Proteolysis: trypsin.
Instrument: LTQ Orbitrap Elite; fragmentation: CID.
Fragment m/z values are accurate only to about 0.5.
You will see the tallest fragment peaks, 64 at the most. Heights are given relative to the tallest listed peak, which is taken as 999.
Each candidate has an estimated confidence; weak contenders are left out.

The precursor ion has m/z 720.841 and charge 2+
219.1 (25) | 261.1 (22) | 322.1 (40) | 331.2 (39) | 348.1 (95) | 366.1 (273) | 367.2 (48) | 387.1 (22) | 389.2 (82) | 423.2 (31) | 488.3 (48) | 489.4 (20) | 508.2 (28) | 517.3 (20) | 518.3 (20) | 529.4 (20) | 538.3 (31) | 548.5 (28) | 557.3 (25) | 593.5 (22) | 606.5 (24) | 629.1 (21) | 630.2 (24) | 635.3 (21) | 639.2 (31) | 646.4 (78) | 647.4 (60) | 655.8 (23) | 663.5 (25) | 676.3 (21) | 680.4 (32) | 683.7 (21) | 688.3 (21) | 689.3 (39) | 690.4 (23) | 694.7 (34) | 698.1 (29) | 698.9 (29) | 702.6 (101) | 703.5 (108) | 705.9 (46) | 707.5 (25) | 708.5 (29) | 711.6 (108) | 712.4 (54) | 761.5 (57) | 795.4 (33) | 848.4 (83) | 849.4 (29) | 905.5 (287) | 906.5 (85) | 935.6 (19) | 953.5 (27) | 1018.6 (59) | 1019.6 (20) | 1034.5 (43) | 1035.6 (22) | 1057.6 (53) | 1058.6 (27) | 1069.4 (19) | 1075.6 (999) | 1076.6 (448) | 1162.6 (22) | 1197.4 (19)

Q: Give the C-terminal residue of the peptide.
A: K, lysine.

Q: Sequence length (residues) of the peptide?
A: Its length is 14 residues.

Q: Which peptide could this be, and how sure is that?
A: FW[+31.9898]GLGSDGTVGANK 0.90

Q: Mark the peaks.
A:
mz,ion
261.1,y2
389.2,y4
488.3,y5
646.4,y7
761.5,y8
848.4,y9
905.5,y10
1018.6,y11
1075.6,y12
366.1,b2
423.2,b3
680.4,b6
795.4,b7
953.5,b9
1057.6,y12-H2O
348.1,b2-H2O
518.3,b4-H2O
1034.5,b10-H2O
1162.6,b12-H2O
508.2,a4
711.6,precursor-H2O^2+
367.2,b2 isotope
489.4,y5 isotope
849.4,y9 isotope
906.5,y10 isotope
1019.6,y11 isotope
1035.6,b10-H2O isotope
1076.6,y12 isotope